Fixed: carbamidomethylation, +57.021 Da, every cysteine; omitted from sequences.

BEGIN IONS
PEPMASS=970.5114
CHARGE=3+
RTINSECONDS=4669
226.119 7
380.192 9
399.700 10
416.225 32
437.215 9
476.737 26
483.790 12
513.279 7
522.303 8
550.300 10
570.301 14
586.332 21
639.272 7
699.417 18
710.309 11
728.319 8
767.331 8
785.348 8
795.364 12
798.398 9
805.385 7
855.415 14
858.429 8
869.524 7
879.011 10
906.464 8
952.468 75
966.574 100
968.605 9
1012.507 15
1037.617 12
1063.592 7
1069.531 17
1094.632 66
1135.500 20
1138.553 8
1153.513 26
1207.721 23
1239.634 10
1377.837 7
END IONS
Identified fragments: 416.225 is y4 | 586.332 is y6 +GL | 699.417 is y7 +L | 869.524 is y9 +GI | 966.574 is y10 +P | 483.790 is y10++ | 1037.617 is y11 +A | 1094.632 is y12 +G | 1207.721 is y13 +L | 1377.837 is y15 +GL | 879.011 is y19++ | 728.319 is b9 | 785.348 is b10 +G | 1153.513 is b14 | 639.272 is b8-H2O | 710.309 is b9-H2O | 767.331 is b10-H2O | 1135.500 is b14-H2O | 226.119 is internal-PQ | 380.192 is internal-PGPQ | 437.215 is internal-PGPQG | 550.300 is internal-PGPQGL
Candidates, best first:
  GPSGEAGTAGPP[Oxidation]GTPGPQGLLGAPGILGLPGSR (35%)
  other (65%)
Measured neutral mass: 2908.512 Da

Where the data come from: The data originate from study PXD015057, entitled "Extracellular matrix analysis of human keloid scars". In terms of species, the sample is from Homo sapiens. Conditions of this sample: material: dermis (de-epithelialized skin); extract: 4 M guanidine hydrochloride (integral ECM fraction). The digest was prepared with trypsin. Spectra were acquired on Q Exactive.